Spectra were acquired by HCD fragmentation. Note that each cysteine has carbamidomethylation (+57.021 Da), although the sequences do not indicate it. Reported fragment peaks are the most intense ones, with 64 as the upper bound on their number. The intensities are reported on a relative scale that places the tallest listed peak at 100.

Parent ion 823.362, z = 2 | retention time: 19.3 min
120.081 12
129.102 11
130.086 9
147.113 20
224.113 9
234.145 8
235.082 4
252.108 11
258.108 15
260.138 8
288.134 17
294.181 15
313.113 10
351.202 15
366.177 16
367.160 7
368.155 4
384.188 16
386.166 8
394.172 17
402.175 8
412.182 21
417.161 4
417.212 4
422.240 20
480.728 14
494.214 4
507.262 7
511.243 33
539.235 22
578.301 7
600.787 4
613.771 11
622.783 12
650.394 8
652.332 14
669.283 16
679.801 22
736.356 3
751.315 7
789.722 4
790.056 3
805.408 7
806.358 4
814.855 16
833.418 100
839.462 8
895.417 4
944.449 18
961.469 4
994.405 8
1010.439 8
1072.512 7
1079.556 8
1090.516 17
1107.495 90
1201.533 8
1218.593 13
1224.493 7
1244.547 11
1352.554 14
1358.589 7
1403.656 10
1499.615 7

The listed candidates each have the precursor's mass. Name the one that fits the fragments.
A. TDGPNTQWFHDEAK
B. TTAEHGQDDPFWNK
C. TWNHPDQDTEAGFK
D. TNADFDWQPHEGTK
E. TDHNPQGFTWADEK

C: TWNHPDQDTEAGFK. Matches (b and y ions) = 2 for A, 2 for B, 21 for C, 4 for D and 2 for E.

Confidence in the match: 99%
Peak assignments: y1 +K at 147.11; y2 +F at 294.18; y3 +G at 351.20; y4 +A at 422.24; y6 +TE at 652.33; y7(2+) +D at 384.19; y8 +Q at 895.42; y9 +D at 1010.44; y10 +P at 1107.50; y11 +H at 1244.55; y11(2+) at 622.78; y12 +N at 1358.59; y12(2+) at 679.80; b2 +TW at 288.13; b3 +N at 402.18; b4 +H at 539.24; b6 +PD at 751.32; b8 +QD at 994.41; b10 +TE at 1224.49; b12 +AG at 1352.55; b13 +F at 1499.62; y1-H2O at 129.10; y1-NH3 at 130.09; y11-H2O(2+) at 613.77; a2 at 260.14; a4 at 511.24; p-NH3(2+) at 814.86; NH-CO internal at 224.11; NH internal at 252.11; EAG internal at 258.11; DTEA internal at 417.16; immonium F at 120.08